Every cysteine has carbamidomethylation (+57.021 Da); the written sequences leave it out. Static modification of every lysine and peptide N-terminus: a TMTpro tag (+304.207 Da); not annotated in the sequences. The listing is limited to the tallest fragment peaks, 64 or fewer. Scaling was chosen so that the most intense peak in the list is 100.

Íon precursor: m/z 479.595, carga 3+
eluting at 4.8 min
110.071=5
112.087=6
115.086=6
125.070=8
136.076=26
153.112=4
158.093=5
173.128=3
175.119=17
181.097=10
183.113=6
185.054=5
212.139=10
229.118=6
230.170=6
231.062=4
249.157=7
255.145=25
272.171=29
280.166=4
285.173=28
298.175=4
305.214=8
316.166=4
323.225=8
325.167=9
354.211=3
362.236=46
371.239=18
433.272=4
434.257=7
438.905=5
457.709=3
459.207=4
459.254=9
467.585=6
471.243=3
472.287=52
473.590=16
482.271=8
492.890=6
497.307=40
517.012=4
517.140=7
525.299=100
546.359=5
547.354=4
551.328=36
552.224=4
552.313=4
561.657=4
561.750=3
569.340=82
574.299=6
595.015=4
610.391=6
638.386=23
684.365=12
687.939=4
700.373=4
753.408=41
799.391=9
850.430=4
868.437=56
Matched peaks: y1 +R (175.119); y2 +P (272.171); y3 +V (371.239); y4 +T (472.287); y5 +P (569.340); y5^2 (285.173); y6 +D (684.365); y7 +D (799.391); b1 +G (362.236); b2 +Y (525.299); b3 +L (638.386); b4 +D (753.408); b5 +D (868.437); y1-17 (158.093); y2-17 (255.145); y3-17 (354.211); y5-18 (551.328); y5-17 (552.313); b5-18 (850.430); a2 (497.307); a3 (610.391); p-18^3 (473.590); LD internal (229.118); DD internal (231.062); PTV-18 internal (280.166); PTV internal (298.175); R-17 immonium (112.087); Y immonium (136.076); cleaved tag (305.214)
Top hit: GYLDDPTVPR
Confidence in the match: firm, 99%
Not ruled out: -
Mods: only the fixed ones
Formula: C58[13C]7H102N14[15N]2O20
Backbone bonds with an ion: 9 of 9
Protein: Glucose-6-phosphate 1-dehydrogenase (G6PD, P11413)
Residues: 321-330
Protein's organism: Homo sapiens
Neutral mass: 1435.763 Da

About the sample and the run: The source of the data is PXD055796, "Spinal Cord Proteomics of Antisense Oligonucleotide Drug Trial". This sample is of Homo sapiens origin. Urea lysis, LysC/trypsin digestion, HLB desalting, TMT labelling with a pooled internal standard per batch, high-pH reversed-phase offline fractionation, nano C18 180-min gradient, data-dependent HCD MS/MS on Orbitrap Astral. Conditions of this sample: run type: fraction series; material: spinal cord tissue; extract: high-pH reversed-phase peptide fraction; fraction: 56. Protease used: trypsin. The instrument in this experiment was Orbitrap Astral; ions were fragmented by HCD.